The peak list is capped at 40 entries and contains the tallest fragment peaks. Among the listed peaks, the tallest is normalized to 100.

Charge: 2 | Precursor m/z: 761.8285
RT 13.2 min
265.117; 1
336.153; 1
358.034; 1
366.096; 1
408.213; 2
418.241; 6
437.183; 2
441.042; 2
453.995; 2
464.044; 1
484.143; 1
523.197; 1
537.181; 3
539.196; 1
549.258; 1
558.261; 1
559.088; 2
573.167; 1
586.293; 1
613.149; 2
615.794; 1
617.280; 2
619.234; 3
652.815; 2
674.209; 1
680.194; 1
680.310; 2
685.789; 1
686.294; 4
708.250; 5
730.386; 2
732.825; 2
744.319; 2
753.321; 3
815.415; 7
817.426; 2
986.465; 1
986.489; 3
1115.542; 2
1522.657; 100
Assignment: YEDEGNPYHATAR - 90%
Formula: C65H91N19O24
Precursor mass error: -3.9 ppm
Explained intensity: 75%
Protein match: Methylcrotonyl-CoA carboxylase carboxyl transferase subunit (CCNA_02252, A0A0H3CBL1)
Observed mass: 1521.642 Da
Fragment ions: [(1522.657, "parent"), (815.415, "y7"), (418.241, "y4"), (708.250, "b6"), (537.181, "b4"), (986.489, "y9"), (753.321, "parent-NH3(2+)"), (1115.542, "y10"), (680.310, "y12(2+)"), (408.213, "y7(2+)"), (265.117, "a2"), (558.261, "y10(2+)"), (549.258, "y10-H2O(2+)")]

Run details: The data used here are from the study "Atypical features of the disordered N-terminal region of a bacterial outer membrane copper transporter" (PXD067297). Material from Caulobacter vibrioides NA1000 was analysed. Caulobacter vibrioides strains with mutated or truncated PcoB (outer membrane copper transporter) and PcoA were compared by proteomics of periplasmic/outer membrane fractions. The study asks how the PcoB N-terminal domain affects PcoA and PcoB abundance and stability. Cleaved with trypsin. Mass spectrometer used: timsTOF Pro.